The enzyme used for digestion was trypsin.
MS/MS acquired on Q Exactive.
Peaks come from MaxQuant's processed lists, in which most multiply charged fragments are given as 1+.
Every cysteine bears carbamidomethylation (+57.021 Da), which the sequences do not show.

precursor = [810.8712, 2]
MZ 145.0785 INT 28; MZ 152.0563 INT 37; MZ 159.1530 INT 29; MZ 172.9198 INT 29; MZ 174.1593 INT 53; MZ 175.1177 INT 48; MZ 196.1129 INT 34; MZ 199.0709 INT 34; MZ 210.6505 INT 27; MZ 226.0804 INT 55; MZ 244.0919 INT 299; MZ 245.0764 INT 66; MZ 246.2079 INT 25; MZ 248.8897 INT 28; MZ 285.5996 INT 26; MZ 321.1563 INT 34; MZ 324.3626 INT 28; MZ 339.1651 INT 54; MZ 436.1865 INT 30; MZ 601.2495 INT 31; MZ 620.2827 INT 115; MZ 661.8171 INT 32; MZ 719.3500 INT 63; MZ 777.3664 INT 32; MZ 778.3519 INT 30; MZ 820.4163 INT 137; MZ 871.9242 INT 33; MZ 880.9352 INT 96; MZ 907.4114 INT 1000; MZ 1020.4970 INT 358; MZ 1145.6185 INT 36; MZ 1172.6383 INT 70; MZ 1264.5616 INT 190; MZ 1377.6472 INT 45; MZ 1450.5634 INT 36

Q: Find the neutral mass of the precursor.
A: Evaluating 2 × (m/z − 1.00728) gives 1619.728 Da.

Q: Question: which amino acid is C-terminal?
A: R, arginine.

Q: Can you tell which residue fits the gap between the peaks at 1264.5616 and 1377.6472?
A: Here the gap is 113.0856, a match for leucine or isoleucine (L/I) with its residue mass of 113.0841.

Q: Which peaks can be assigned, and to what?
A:
175.12  y1
620.28  y5
719.35  y6
907.41  y8
1020.50  y9
1264.56  y11
1377.65  y12
244.09  b2
601.25  b5
226.08  b2-H2O
339.17  b3-H2O
245.08  int(DE)

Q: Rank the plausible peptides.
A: ENIDEIGMVCVGER
How sure: 99%

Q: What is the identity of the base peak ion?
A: Ion: y8. m/z: 907.4114. Corresponds to the last 8 residues (GMVCVGER), charge 1+.